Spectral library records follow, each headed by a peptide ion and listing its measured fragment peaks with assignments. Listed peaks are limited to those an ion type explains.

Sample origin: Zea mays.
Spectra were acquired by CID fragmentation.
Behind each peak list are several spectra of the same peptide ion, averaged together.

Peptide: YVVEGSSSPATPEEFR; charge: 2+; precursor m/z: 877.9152
263.134	170	b2+
322.182	84	y2+
362.200	159	b3+
491.242	216	b4+
548.261	132	b5+
617.281	81	b6-H2O+
635.293	163	b6+
677.315	999	y5+
697.304	152	y13++
704.314	128	b7-H2O+
722.324	139	b7+
746.839	359	y14++
778.361	233	y6+
791.343	286	b8-H2O+
809.355	343	b8+
849.399	72	y7+
868.890	123	precursor-H2O++
869.398	176	precursor-NH3++
946.449	863	y8+
977.444	93	b10+
1033.483	273	y9+
1060.478	76	b11-H2O+
1078.490	243	b11+
1120.513	222	y10+
1207.537	103	y11+
1264.567	202	y12+
1393.608	101	y13+
Posterior probability: 99%

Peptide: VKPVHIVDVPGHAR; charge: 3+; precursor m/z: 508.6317
269.142	128	y5++
334.180	204	int(PVH)
440.229	251	y4+
447.263	238	int(PVHI)
520.253	136	y5-NH3+
537.281	999	y5+
546.330	123	int(PVHIV)
550.792	424	y10++
561.343	123	b5+
636.348	369	y6+
648.853	472	y12++
712.900	103	y13++
751.373	589	y7+
850.441	825	y8+
888.520	190	b8+
963.520	417	y9+
1100.583	115	y10+
Posterior probability: 99%

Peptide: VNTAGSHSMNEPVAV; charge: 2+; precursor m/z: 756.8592
268.159	92	int(PVA)
315.160	81	b3+
341.139	42	int(NEP)
368.188	40	b4-H2O+
385.238	413	y4+
386.198	37	b4+
500.210	57	b10++
555.726	80	b11-H2O++
556.225	138	b11-NH3++
564.731	339	b11++
604.251	172	b12-H2O++
604.747	245	b12-NH3++
613.258	999	b12++
653.787	100	b13-H2O++
654.281	161	b13-NH3++
662.792	420	b13++
667.305	75	b7+
689.303	86	b14-H2O++
689.802	112	b14-NH3++
698.308	287	b14++
747.840	53	precursor-H2O++
748.341	70	precursor-NH3++
754.336	61	b8+
867.370	43	b9-H2O+
885.377	161	b9+
999.418	157	b10+
1110.446	52	b11-H2O+
1111.442	135	b11-NH3+
1127.498	73	y11+
1128.459	750	b11+
1324.578	144	b13+
Posterior probability: 99%

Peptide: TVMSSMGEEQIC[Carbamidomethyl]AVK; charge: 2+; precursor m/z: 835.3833
201.118	234	b2+
332.163	185	b3+
419.192	317	b4+
477.241	192	y4+
488.207	373	b5-H2O+
506.222	262	b5+
590.325	260	y5+
619.244	230	b6-H2O+
676.258	219	b7-H2O+
735.317	999	y13++
826.879	163	precursor-NH3++
827.380	232	precursor-NH3++ isotope
847.430	210	y7+
952.370	215	b9+
976.473	163	y8+
1016.484	167	y9-NH3+
1033.478	856	y9+
1080.406	290	b10+
1164.530	276	y10+
1193.498	196	b11+
1251.548	206	y11+
1338.581	255	y12+
1339.595	337	y12+ isotope
Posterior probability: 99%